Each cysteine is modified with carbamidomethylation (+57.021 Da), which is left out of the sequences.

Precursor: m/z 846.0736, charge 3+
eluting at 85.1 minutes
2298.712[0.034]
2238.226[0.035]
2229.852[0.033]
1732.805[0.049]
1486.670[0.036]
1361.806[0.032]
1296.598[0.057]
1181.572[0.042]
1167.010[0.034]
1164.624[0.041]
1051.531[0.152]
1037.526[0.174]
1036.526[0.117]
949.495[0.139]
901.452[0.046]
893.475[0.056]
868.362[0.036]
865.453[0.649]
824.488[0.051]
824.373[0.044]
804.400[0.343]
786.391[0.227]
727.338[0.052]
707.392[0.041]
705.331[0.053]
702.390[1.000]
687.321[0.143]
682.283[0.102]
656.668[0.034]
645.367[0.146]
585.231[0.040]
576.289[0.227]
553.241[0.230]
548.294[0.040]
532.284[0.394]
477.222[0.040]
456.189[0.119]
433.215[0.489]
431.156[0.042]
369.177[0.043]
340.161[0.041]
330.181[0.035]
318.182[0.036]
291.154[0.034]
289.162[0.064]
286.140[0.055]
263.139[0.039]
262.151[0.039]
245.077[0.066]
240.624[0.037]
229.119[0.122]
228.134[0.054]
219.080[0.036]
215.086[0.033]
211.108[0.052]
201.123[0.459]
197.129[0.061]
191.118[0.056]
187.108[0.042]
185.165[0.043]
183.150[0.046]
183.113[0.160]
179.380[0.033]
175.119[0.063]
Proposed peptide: EVGGPQHVPPGWDEWYGLVGNSR - 99%
PTMs: none
Calculated mass: 2535.1931 Da
Error: +2.3 ppm
Bonds covered: 13 of 22
Stretches of unproven order: E1-V2, G4-H7, P10-E14, G20-N21
Peak annotations: 702.390 (y7) | 865.453 (y8) | 433.215 (y4) | 201.123 (a2) | 532.284 (y5) | 804.400 (b8) | 553.241 (PPGWD internal) | 786.391 (b8-H2O) | 1037.526 (b11-H2O) | 1051.531 (y9) | 645.367 (y6) | 687.321 (b7-H2O) | 229.119 (b2) | 456.189 (PGWD internal) | 682.283 (PPGWDE internal) | 245.077 (DE internal) | 175.119 (y1) | 197.129 (VP internal) | 286.140 (b3) | 705.331 (b7) | 211.108 (b2-H2O) | 1732.805 (y15) | 901.452 (b9) | 431.156 (WDE internal) | 340.161 (GGPQ internal) | 585.231 (PGWDE internal) | 262.151 (y2)

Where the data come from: Cleavage enzyme: trypsin. Note that the instrument was Q Exactive.